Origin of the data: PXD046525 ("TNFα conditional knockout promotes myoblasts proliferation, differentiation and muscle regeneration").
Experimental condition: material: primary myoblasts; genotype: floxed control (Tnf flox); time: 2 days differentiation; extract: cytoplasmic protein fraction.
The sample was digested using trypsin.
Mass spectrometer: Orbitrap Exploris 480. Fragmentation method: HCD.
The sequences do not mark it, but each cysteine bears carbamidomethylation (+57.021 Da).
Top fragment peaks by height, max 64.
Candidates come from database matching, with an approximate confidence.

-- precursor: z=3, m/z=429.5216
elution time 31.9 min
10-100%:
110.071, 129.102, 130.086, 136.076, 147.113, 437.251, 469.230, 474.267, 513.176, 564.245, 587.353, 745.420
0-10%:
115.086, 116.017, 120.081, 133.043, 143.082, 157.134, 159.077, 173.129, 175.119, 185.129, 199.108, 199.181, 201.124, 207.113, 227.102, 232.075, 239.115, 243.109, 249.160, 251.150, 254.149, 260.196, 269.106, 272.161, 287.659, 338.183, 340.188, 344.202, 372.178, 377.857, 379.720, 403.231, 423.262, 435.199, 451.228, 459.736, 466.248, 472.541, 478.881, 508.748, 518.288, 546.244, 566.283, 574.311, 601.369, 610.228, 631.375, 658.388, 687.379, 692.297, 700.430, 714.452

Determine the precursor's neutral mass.
Evaluating 3 × (m/z − 1.00728) gives 1285.543 Da.

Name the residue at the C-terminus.
It is arginine (R).

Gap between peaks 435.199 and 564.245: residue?
The step is 129.046; glutamate (E) has residue mass 129.043 and matches it.

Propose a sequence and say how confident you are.
* HMEDPLEMER [near certain]

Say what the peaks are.
y1+ 175.119 | y3+ 435.199 | y4+ 564.245 | b2+ 269.106 | b4+ 513.176 | b5+ 610.228 | internal PLE 340.188 | Imm-H 110.071
Likely co-fragmented peptide: HTVVHLACMCHSFHYIK [z=5] - y1+ 147.113 | b2+ 239.115 | y2+ 260.196 | b3+ 338.183 | y3+ 423.262 | b4+ 437.251 | b5+ 574.311